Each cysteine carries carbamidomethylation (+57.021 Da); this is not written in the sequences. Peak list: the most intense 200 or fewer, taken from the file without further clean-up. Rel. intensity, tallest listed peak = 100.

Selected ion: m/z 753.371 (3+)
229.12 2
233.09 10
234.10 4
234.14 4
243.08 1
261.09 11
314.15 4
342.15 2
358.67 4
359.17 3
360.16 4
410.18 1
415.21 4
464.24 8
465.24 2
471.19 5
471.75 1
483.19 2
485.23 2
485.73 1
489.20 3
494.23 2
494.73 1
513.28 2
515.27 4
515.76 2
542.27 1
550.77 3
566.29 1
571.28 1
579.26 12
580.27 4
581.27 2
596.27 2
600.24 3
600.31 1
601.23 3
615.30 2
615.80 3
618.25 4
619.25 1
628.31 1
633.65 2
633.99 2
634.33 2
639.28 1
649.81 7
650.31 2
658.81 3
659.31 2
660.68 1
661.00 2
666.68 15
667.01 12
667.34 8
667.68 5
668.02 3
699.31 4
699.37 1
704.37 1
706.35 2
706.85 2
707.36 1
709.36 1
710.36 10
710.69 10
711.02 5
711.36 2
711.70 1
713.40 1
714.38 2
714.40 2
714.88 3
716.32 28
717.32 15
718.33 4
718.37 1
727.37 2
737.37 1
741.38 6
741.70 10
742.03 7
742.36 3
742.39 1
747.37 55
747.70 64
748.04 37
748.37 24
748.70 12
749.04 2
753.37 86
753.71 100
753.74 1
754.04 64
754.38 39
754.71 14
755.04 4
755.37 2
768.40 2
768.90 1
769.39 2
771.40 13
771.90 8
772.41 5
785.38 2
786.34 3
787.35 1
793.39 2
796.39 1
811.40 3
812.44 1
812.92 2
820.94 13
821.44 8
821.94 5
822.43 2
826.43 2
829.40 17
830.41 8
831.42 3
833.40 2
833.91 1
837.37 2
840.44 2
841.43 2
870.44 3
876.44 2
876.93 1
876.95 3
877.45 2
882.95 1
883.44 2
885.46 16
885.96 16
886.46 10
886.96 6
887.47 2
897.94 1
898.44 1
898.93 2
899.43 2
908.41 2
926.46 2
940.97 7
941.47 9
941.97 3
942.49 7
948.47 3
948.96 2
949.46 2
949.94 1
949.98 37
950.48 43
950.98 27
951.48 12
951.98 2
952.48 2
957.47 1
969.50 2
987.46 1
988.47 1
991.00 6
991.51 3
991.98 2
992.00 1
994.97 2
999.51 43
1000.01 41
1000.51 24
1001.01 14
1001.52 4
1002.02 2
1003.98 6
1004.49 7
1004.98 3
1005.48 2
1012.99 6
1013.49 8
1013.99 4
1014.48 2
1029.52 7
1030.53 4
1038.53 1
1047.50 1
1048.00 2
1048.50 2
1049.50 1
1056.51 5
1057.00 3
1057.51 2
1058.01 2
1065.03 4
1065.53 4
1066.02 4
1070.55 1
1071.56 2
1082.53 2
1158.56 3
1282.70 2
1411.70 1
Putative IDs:
1. EMVEEVNRIESILHDTESK: very strong, 99%
PTMs: none
Calculated mass: 2257.0896 Da
Share of listed intensity explained: 86%
Bonds covered: 18 of 18
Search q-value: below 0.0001
Measured neutral mass: 2257.091 Da
Peak identities:
- 753.71: parent³⁺ M+1
- 753.37: parent³⁺
- 747.70: parent-H2O³⁺ M+1
- 754.04: parent³⁺ M+2
- 747.37: parent-H2O³⁺
- 999.51: y17²⁺
- 950.48: y16²⁺ M+1
- 1000.01: y17²⁺ M+1
- 754.38: parent³⁺ M+3
- 949.98: y16²⁺
- 748.04: parent-H2O³⁺ M+2
- 716.32: y6
- 950.98: y16²⁺ M+2
- 1000.51: y17²⁺ M+2
- 748.37: parent-H2O³⁺ M+3
- 829.40: y7
- 885.46: y15²⁺
- 885.96: y15²⁺ M+1
- 717.32: y6 M+1
- 666.68: y17³⁺
- 1001.01: y17²⁺ M+3
- 771.40: y13²⁺
- 820.94: y14²⁺
- 579.26: y5
- 951.48: y16²⁺ M+3
- 667.01: y17³⁺ M+1
- 261.09: b2
- 233.09: a2
- 886.46: y15²⁺ M+2
- 710.36: y18³⁺
- 710.69: y18³⁺ M+1
- 941.47: y16-NH3²⁺
- 821.44: y14²⁺ M+1
- 771.90: y13²⁺ M+1
- 464.24: y4
- 667.34: y17³⁺ M+2
- 1013.49: b17²⁺ M+1
- 830.41: y7 M+1
- 1029.52: y9
- 649.81: b11-H2O²⁺
- 1004.49: b17-H2O²⁺ M+1
- 940.97: y16-H2O²⁺
- 942.49: y8
- 886.96: y15²⁺ M+3
- 991.00: y17-NH3²⁺
- 1003.98: b17-H2O²⁺
- 1012.99: b17²⁺
- 471.19: b4-H2O
- 821.94: y14²⁺ M+2
- 667.68: y17³⁺ M+3
- 1056.51: b18²⁺
- 711.02: y18³⁺ M+2
- 772.41: y13²⁺ M+2
- 415.21: y7²⁺
- 234.14: y2
- 360.16: b3
- 1013.99: b17²⁺ M+2
- 1065.53: y18²⁺ M+1
- 358.67: y6²⁺
- 1065.03: y18²⁺
- 718.33: y6 M+2
- 515.27: y9²⁺
- 1030.53: y9 M+1
- 699.31: b6-H2O
- 234.10: a2 M+1
- 618.25: b5
- 831.42: y7 M+2
- 658.81: b11²⁺
- 991.51: y17-NH3²⁺ M+1
- 941.97: y16-NH3²⁺ M+1
- 489.20: b4
- 948.47: b16²⁺
- 615.80: b10²⁺ M+1
- 811.40: y7-H2O
- 359.17: y6²⁺ M+1
- 876.95: y15-H2O²⁺ M+1
- 1158.56: y10
- 550.77: b9²⁺
- 600.24: b5-H2O
- 876.44: y15-H2O²⁺
- 633.99: y16³⁺ M+1
- 840.44: b14²⁺
- 465.24: y4 M+1
- 711.36: y18³⁺ M+3
- 342.15: b3-H2O
- 706.35: b12-H2O²⁺
- 494.23: b8²⁺
- 659.31: b11²⁺ M+1
- 1082.53: b9-H2O
- 615.30: b10²⁺
- 483.19: internal-HDTE
- 1048.50: b18-H2O²⁺ M+2
- 877.45: y15-H2O²⁺ M+2
- 229.12: internal-VE
- 513.28: internal-NRIE
- 634.33: y16³⁺ M+2
- 714.38: y12²⁺
- 898.93: b15²⁺ M+2
- 650.31: b11-H2O²⁺ M+1
- 1014.48: b17²⁺ M+3
- 706.85: b12-H2O²⁺ M+1
- 633.65: y16³⁺
- 485.23: b8-H2O²⁺
- 899.43: b15²⁺ M+3
- 1048.00: b18-H2O²⁺ M+1
- 243.08: b2-H2O
- 485.73: b8-H2O²⁺ M+1
- 987.46: b8
- 1411.70: b12-H2O
- 992.00: y17-NH3²⁺ M+2
- 494.73: b8²⁺ M+1
- 619.25: b5 M+1
- 707.36: b12-H2O²⁺ M+2
- 897.94: b15²⁺
- 1047.50: b18-H2O²⁺
- 571.28: y10-NH3²⁺
- 898.44: b15²⁺ M+1
- 471.75: y8²⁺

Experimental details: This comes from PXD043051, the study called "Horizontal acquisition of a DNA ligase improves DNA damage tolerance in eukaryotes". organism=Adineta vaga. Experimental condition: material: whole animal soluble protein extract. Cleavage enzyme: trypsin. Spectra were acquired on timsTOF Pro.